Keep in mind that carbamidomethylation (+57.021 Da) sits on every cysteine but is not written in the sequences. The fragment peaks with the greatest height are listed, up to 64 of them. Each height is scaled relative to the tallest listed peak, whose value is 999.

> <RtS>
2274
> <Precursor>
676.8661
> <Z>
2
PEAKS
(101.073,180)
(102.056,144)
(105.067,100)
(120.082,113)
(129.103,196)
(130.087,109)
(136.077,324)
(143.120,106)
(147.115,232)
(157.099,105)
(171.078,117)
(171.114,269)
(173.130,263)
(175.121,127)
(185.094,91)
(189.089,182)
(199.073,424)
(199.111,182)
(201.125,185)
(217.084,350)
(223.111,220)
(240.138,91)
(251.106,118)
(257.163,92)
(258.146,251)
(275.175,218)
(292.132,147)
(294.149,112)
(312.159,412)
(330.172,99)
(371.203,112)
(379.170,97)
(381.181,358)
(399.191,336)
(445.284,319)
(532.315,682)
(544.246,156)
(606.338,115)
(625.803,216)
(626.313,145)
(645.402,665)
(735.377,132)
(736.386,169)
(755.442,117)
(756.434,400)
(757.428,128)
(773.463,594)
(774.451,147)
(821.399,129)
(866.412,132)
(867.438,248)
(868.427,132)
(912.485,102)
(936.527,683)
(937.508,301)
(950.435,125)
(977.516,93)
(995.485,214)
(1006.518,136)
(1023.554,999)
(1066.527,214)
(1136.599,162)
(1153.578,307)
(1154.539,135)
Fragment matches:
imm. Q	101.073
a1	102.056
y1-H2O	129.103
y1-NH3	130.087
imm. Y	136.077
internal-GL-CO	143.120
y1	147.115
internal-GL	171.114
internal-SL-CO	173.130
a2	189.089
b2-H2O	199.073
internal-SL	201.125
b2	217.084
internal-SY-CO	223.111
internal-SY	251.106
y2-H2O	257.163
y2-NH3	258.146
y2	275.175
internal-YQ	292.132
b3-H2O	312.159
b3	330.172
b4-H2O	399.191
y4	445.284
y5	532.315
y6	645.402
y7-H2O	755.442
y7-NH3	756.434
y7	773.463
y8	936.527
y9	1023.554
Plausible peptides: {"ESLSYQLSGLQK": 0.99}
Mods: none
Chemical formula: C59H97N15O21
Mass error: +14.3 ppm
Bonds covered: 9 of 11
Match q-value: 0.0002
Species: Homo sapiens
Residues the ladder does not order: E1-S2, G9-L10

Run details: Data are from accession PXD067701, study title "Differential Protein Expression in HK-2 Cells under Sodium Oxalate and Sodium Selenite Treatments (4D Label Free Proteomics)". The specimen is from Homo sapiens. Conditions of this sample: strain: HK-2; material: cells. Digested with trypsin. Spectra from Q Exactive, fragmentation method HCD.